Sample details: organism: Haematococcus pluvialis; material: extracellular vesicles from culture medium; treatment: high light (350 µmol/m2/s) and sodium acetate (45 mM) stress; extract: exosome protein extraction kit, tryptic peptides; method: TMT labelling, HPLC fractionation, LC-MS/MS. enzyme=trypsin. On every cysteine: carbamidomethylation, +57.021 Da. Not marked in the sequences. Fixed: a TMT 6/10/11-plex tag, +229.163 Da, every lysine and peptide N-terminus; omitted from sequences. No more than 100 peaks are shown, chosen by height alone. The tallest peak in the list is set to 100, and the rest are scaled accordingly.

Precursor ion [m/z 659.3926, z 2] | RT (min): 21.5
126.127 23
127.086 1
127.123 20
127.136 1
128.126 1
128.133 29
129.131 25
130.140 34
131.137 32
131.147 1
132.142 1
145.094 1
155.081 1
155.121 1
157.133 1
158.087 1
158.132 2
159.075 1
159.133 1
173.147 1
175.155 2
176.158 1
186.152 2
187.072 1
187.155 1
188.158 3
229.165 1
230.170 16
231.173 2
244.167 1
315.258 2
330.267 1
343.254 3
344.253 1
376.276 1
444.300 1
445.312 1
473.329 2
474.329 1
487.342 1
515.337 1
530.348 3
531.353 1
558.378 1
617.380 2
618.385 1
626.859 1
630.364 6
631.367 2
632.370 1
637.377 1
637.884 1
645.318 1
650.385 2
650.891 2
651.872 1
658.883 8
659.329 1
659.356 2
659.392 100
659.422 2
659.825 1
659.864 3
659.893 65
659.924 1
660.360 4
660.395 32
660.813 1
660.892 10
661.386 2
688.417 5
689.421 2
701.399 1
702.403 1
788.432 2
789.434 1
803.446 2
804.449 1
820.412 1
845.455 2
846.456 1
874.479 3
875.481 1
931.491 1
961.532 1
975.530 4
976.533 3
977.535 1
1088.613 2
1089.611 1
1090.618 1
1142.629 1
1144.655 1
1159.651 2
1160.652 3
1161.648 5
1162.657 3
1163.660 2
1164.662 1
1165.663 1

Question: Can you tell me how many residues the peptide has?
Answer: Number of residues: 9.

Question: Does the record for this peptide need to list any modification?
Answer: None to report.

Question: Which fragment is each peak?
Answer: 376.276 y1 | 473.329 y2 | 530.348 y3 | 617.380 y4 | 688.417 y5 | 803.446 y6 | 874.479 y7 | 975.530 y8 | 343.254 b1 | 444.300 b2 | 515.337 b3 | 630.364 b4 | 701.399 b5 | 788.432 b6 | 845.455 b7 | 315.258 a1 | 487.342 a3 | 650.385 p-H2O++ | 659.392 p++ | 127.086 int GP-CO | 155.081 int GP | 159.075 int AS | 187.072 int AD | 230.170 intact tag | 126.127 tag reporter | 127.123 tag reporter | 127.136 tag reporter | 128.126 tag reporter | 128.133 tag reporter | 129.131 tag reporter | 130.140 tag reporter | 131.137 tag reporter | 131.147 tag reporter | 132.142 tag reporter isotope | 231.173 intact tag isotope | 474.329 y2 isotope | 531.353 y3 isotope | 618.385 y4 isotope | 631.367 b4 isotope | 632.370 b4 2nd isotope | 650.891 p-H2O++ isotope | 689.421 y5 isotope | 702.403 b5 isotope | 789.434 b6 isotope | 804.449 y6 isotope | 846.456 b7 isotope | 875.481 y7 isotope | 976.533 y8 isotope | 977.535 y8 2nd isotope

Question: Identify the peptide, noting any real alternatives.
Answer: {"ITADASGPK": 0.99}

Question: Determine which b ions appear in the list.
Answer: b1, b2, b3, b4, b5, b6 and b7.